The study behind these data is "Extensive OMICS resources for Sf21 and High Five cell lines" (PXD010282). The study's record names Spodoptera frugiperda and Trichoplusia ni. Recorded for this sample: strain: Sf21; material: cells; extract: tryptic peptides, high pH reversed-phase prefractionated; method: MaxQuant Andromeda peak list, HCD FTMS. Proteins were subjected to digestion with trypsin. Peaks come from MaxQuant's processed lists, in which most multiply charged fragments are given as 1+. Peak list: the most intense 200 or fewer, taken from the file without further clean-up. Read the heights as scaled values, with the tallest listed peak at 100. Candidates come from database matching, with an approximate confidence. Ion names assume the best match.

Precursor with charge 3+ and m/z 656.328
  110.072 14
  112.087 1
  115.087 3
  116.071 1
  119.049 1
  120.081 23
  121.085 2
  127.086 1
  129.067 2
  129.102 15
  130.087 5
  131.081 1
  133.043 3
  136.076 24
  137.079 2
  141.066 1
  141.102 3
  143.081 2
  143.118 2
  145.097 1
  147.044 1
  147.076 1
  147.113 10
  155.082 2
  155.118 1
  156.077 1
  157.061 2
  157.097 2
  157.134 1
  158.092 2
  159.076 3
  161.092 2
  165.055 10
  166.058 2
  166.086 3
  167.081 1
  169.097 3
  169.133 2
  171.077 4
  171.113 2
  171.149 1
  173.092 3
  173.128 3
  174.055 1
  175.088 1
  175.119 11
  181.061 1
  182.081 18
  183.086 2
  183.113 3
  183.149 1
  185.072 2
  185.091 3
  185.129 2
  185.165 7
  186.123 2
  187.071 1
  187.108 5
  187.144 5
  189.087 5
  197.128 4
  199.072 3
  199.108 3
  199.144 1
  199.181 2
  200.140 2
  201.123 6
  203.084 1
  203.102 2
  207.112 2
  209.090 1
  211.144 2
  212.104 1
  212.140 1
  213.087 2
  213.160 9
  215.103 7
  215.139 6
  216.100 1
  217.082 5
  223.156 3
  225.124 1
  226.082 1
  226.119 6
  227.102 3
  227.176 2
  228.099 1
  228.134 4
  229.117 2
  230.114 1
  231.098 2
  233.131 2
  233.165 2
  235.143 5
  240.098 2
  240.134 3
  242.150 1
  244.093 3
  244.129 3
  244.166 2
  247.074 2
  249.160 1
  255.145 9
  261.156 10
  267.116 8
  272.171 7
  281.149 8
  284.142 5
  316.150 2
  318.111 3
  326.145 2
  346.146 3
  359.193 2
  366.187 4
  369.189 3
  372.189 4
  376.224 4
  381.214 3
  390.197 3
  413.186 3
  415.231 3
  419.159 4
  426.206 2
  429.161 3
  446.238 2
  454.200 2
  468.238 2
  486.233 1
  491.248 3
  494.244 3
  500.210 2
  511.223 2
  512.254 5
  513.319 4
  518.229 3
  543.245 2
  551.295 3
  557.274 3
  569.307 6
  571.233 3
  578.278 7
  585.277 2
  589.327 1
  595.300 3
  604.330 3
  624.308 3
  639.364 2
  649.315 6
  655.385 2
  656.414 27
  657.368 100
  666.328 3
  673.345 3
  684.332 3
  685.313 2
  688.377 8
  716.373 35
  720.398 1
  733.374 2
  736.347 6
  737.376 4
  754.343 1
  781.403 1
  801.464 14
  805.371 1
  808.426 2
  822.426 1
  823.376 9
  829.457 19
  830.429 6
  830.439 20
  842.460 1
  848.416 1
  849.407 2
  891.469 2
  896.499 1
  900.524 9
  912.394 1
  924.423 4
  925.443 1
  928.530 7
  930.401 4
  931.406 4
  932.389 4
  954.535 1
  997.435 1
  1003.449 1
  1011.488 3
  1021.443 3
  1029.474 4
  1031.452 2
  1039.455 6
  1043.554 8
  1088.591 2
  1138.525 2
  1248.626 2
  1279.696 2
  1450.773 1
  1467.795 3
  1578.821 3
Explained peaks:
mz,ion
147.113,y1
261.156,y2
131.081,y2^2
390.197,y3
491.248,y4
578.278,y5
649.315,y6
736.347,y7
823.376,y8
924.423,y9
1039.455,y10
1138.525,y11
569.307,b5
716.373,b6
829.457,b7
415.231,b7^2
928.530,b8
1043.554,b9
129.102,y1-H2O
130.087,y1-NH3
244.129,y2-NH3
372.189,y3-H2O
805.371,y8-H2O
454.200,y9-NH3^2
1021.443,y10-H2O
511.223,y10-H2O^2
551.295,b5-H2O
688.377,a6
801.464,a7
316.150,int(VDT)
112.087,immonium R-NH3
120.081,immonium F
121.085,immonium F+i
Likeliest peptide: DRLPSFLVDTSSASTENK
Estimated confidence: 0.99
Modified residues: none; Formula: C83H135N23O32; Bond coverage: 13 of 17; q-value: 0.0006; Measured neutral mass: 1965.962 Da